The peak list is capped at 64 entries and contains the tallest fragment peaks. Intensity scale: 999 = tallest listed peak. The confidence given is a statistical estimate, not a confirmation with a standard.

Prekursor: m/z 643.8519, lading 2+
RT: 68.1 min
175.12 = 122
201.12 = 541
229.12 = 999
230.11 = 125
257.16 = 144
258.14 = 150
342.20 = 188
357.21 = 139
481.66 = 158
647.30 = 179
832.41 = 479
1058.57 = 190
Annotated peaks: 201.12 [a2] | 229.12 [b2] | 257.16 [y2-18] | 258.14 [y2-17] | 342.20 [b3] | 647.30 [y6] | 832.41 [y8] | 1058.57 [y10]
Sequence: DLLLGKDAADQK - probable, 90%
Mods: none; Molecular formula: C55H95N15O20; Calculated monoisotopic mass: 1285.6878 Da; Bond coverage: 4 of 11; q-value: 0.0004; Source protein: Enolase (eno, Q9HXZ5); Location: 77-88; Organism: Pseudomonas aeruginosa

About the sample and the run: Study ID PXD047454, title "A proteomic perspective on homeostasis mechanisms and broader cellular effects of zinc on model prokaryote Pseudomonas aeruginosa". Species of origin: Pseudomonas aeruginosa PAO1. Conditions of this sample: material: cells; medium: M9 minimal medium; time: 16 h (mid-log phase). The proteins were cleaved with trypsin. Spectra from Q Exactive.